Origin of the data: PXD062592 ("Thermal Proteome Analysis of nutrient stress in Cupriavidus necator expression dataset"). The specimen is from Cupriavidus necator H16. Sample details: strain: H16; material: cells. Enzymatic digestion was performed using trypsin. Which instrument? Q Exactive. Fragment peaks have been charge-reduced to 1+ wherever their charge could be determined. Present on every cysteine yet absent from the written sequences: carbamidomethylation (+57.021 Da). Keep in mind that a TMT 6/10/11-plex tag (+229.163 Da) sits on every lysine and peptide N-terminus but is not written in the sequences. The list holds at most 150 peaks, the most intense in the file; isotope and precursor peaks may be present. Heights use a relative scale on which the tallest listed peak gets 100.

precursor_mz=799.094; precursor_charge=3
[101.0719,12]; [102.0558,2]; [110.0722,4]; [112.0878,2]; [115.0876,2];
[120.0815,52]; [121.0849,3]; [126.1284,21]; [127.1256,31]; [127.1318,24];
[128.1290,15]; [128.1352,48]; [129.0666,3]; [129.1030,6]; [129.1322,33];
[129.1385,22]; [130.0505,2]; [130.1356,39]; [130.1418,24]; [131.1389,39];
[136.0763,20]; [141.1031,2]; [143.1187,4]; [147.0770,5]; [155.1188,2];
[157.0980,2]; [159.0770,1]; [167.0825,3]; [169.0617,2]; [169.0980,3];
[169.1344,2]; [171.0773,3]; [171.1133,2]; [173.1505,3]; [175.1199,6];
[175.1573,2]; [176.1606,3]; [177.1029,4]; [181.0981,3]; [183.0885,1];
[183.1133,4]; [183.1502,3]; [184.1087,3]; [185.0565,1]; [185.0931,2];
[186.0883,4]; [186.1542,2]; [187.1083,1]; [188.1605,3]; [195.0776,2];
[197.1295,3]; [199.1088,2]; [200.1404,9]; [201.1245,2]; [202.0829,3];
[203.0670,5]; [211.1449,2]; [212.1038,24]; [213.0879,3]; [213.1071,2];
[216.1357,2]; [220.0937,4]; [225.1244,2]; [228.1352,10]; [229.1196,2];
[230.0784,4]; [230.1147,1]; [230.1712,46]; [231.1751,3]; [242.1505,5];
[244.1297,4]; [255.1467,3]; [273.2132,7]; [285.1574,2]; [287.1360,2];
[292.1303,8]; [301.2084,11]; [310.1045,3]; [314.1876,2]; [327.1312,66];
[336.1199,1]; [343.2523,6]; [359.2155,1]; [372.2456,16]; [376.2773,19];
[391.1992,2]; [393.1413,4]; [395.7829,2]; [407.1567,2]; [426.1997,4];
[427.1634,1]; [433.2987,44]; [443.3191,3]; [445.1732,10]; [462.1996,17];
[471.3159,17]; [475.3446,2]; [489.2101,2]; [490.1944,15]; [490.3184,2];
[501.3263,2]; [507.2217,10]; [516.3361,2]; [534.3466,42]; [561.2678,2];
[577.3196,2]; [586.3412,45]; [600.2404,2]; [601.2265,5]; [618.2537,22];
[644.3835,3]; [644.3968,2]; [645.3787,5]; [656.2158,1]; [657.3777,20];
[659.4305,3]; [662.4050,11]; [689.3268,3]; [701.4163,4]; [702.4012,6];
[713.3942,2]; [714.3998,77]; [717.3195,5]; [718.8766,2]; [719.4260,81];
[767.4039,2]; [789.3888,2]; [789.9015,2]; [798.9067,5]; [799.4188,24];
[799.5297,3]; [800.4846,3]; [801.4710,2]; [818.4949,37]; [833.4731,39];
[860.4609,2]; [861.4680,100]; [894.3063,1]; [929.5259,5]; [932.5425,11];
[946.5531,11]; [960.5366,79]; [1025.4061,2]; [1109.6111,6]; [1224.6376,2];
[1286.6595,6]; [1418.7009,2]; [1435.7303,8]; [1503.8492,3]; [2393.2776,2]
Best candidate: AAVDAGFVPNDYQVGQTGK (99%)
PTMs: only the fixed ones; Molecular formula: C101[13C]8H169N25[15N]2O33; Monoisotopic mass: 2394.2585 Da; Explained intensity: 85%; Cleavages seen: 17 of 18; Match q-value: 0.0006; Protein's organism: Cupriavidus necator; Measured neutral mass: 2394.260 Da
Peak identities:
y1 +K: 376.28
y2 +G: 433.30
y3 +T: 534.35
y4 +Q: 662.41
y5 +G: 719.43
y6 +V: 818.49
y7 +Q: 946.55
y8 +Y: 1109.61
y9 +D: 1224.64
y11 +PN: 1435.73
b1 +A: 301.21
b2 +A: 372.25
b3 +V: 471.32
b4 +D: 586.34
b5 +A: 657.38
b6 +G: 714.40
b7 +F: 861.47
b8 +V: 960.54
b11 +PND: 1286.66
y3-H2O: 516.34
y4-H2O: 644.40
y4-NH3: 645.38
y5-H2O: 701.42
y5-NH3: 702.40
y6-NH3: 801.47
y7-NH3: 929.53
a1: 273.21
a3: 443.32
a7: 833.47
a8: 932.54
internal AG: 129.07
internal VG-CO: 129.10
internal AV-CO: 143.12
internal VG: 157.10
internal TG: 159.08
internal VP-CO: 169.13
internal AV: 171.11
internal PN-CO: 184.11
internal GQ: 186.09
internal VP: 197.13
internal QV-CO: 200.14
internal ND-CO: 202.08
internal PN: 212.10
internal QV: 228.14
internal ND: 230.08
internal QT: 230.11
internal QVG: 285.16
internal GQT: 287.14
internal YQ: 292.13
internal PND: 327.13
internal YQV: 391.20
internal NDY: 393.14
internal DYQ: 407.16
internal VPND: 426.20
internal PNDY: 490.19
internal PNDYQ: 618.25
internal PNDYQV: 717.32
immonium Q: 101.07
immonium F: 120.08
immonium Y: 136.08
intact tag: 230.17
reporter ion: 126.13
reporter ion: 127.13
reporter ion: 127.13
reporter ion: 128.13
reporter ion: 128.14
reporter ion: 129.13
reporter ion: 129.14
reporter ion: 130.14
reporter ion: 130.14
reporter ion: 131.14
immonium F isotope: 121.08
internal PN isotope: 213.11
intact tag isotope: 231.18